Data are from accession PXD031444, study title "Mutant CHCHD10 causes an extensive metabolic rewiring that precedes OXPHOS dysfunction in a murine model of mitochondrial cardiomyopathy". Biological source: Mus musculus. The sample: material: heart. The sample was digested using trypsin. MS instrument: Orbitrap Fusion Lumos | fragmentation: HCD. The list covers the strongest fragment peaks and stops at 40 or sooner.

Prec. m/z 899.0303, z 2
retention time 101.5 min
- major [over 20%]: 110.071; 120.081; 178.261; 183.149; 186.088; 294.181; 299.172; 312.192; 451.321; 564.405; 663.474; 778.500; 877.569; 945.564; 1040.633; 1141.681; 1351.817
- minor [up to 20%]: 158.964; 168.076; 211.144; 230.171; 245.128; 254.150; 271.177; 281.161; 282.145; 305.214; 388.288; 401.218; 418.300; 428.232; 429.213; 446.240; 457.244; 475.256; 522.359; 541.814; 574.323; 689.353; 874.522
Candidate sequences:
- QGIFPITYVDVLK[TMTpro], firm
Modified residues: a TMTpro tag on K13
Calculated monoisotopic mass: 1796.0409 Da
Precursor mass error: +2.9 ppm
Intensity explained: 79%
Backbone bonds with an ion: 10 of 12
Protein match: Sorbin and SH3 domain-containing protein 1 (Sorbs1, Q62417)
Taxon: Mus musculus
Residues the ladder does not order: Q1-G2, P5-I6
Explained peaks: 120.081 [Imm-F], 168.076 [b2-H2O], 183.149 [internal PI-CO], 186.088 [b2], 211.144 [internal PI], 245.128 [internal FP], 271.177 [a3], 281.161 [b3-H2O], 282.145 [b3-NH3], 294.181 [internal PIT-H2O], 299.172 [b3], 305.214 [whole tag], 312.192 [internal PIT], 428.232 [b4-H2O], 429.213 [b4-NH3], 446.240 [b4], 451.321 [y1], 475.256 [internal PITY], 564.405 [y2], 574.323 [internal PITYV], 663.474 [y3], 689.353 [internal PITYVD], 778.500 [y4], 877.569 [y5], 1040.633 [y6], 1141.681 [y7], 1351.817 [y9]